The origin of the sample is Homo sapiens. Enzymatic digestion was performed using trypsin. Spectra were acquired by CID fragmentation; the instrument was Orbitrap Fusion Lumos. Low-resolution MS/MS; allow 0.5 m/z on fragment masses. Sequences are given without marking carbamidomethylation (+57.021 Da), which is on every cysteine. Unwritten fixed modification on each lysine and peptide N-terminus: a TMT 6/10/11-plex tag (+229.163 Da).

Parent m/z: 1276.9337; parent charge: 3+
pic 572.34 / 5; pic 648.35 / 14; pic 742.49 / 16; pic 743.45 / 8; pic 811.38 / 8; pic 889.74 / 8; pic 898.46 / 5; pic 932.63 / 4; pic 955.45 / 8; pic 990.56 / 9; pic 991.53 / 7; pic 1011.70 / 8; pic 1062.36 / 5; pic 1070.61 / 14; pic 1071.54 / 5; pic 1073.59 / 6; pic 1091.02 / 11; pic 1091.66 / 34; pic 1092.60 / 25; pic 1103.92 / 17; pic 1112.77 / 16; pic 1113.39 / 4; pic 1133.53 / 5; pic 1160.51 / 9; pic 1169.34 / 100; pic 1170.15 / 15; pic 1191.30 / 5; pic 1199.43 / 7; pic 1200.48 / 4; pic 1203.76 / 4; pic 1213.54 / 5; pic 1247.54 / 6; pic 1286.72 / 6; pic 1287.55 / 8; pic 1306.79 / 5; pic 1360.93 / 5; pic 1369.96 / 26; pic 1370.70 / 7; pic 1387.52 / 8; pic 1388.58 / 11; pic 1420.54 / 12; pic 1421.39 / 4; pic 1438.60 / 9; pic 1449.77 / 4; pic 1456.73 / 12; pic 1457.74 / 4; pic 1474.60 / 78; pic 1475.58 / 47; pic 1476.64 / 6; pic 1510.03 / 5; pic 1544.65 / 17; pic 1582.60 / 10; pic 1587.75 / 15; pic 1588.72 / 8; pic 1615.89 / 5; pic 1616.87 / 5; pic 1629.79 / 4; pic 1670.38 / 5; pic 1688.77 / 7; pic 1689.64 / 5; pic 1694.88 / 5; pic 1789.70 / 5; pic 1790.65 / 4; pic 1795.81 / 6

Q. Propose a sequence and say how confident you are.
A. NEVGIFTTPNFDETSSATTISTSEDGSYGTDVTR (99%)

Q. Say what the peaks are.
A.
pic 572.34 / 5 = b3; pic 648.35 / 14 = y6; pic 742.49 / 16 = b5; pic 743.45 / 8 = b5 isotope; pic 811.38 / 8 = y7; pic 889.74 / 8 = ?; pic 898.46 / 5 = y8; pic 932.63 / 4 = ?; pic 955.45 / 8 = y9; pic 990.56 / 9 = b7; pic 991.53 / 7 = b7 isotope; pic 1011.70 / 8 = b17-H2O++; pic 1062.36 / 5 = ?; pic 1070.61 / 14 = y10; pic 1071.54 / 5 = y10 isotope; pic 1073.59 / 6 = b8-H2O; pic 1091.02 / 11 = ?; pic 1091.66 / 34 = b8; pic 1092.60 / 25 = b8 isotope; pic 1103.92 / 17 = ?; pic 1112.77 / 16 = b19-H2O++; pic 1113.39 / 4 = ?; pic 1133.53 / 5 = ?; pic 1160.51 / 9 = ?; pic 1169.34 / 100 = b20-H2O++; pic 1170.15 / 15 = ?; pic 1191.30 / 5 = ?; pic 1199.43 / 7 = y11; pic 1200.48 / 4 = y11 isotope; pic 1203.76 / 4 = ?; pic 1213.54 / 5 = ?; pic 1247.54 / 6 = ?; pic 1286.72 / 6 = ?; pic 1287.55 / 8 = ?; pic 1306.79 / 5 = b23-H2O++; pic 1360.93 / 5 = ?; pic 1369.96 / 26 = y26++; pic 1370.70 / 7 = ?; pic 1387.52 / 8 = y13; pic 1388.58 / 11 = ?; pic 1420.54 / 12 = y27++; pic 1421.39 / 4 = ?; pic 1438.60 / 9 = ?; pic 1449.77 / 4 = b11; pic 1456.73 / 12 = y14-H2O; pic 1457.74 / 4 = y14-H2O isotope; pic 1474.60 / 78 = y14; pic 1475.58 / 47 = y14 isotope; pic 1476.64 / 6 = ?; pic 1510.03 / 5 = ?; pic 1544.65 / 17 = y29++; pic 1582.60 / 10 = ?; pic 1587.75 / 15 = y15; pic 1588.72 / 8 = y15 isotope; pic 1615.89 / 5 = ?; pic 1616.87 / 5 = ?; pic 1629.79 / 4 = ?; pic 1670.38 / 5 = ?; pic 1688.77 / 7 = y16; pic 1689.64 / 5 = y16 isotope; pic 1694.88 / 5 = ?; pic 1789.70 / 5 = y17; pic 1790.65 / 4 = y17 isotope; pic 1795.81 / 6 = ?

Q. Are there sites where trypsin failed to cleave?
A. Missed sites: 0.

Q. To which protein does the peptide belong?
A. Inactive histone-lysine N-methyltransferase 2E (KMT2E, Q8IZD2), residues 87 to 120.